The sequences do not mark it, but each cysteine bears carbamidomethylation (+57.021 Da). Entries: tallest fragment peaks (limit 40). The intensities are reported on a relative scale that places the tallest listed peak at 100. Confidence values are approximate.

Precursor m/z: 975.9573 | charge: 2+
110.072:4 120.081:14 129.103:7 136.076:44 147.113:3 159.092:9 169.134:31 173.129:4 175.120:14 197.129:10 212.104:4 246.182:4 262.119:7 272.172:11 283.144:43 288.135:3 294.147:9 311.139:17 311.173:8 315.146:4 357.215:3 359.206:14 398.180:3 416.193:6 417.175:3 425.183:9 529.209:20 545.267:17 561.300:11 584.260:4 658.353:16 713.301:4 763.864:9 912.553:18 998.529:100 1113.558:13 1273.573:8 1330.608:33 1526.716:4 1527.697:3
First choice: YFNPVGCDPSGVLGESPR [0.99]
Modifications: only the fixed ones
Elemental formula: C85H127N23O28S
Error: +3.0 ppm
Share of listed intensity explained: 82%
Bonds covered: 11 of 17
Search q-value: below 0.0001
Protein's organism: Neurospora crassa
Order not fixed by the main ion series: Y1-F2, P4-V5, P9-V12, G14-E15
Peak labels: {"immonium F": 120.081, "immonium Y": 136.076, "internal PV-CO": 169.134, "y1": 175.120, "internal PV": 197.129, "internal NP": 212.104, "internal FN": 262.119, "y2": 272.172, "a2": 283.144, "b2": 311.139, "internal NPV": 311.173, "internal SGVL": 357.215, "y3": 359.206, "b3": 425.183, "internal PVGCD": 529.209, "y5": 545.267, "y6": 658.353, "y15 2+": 763.864, "y10": 998.529, "y11": 1113.558, "y12": 1273.573, "y13": 1330.608, "y15": 1526.716}

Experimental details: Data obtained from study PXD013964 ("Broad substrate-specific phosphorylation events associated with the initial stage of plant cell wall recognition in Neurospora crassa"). This one is from Neurospora crassa. Sample details: strain: FGSC 2489; genotype: wild type; medium: Vogel's salts, pre-grown on 2% sucrose; treatment: D-xylose; dose: 2 mM; time: 2 minute. Enzyme: trypsin. Instrument = Q Exactive.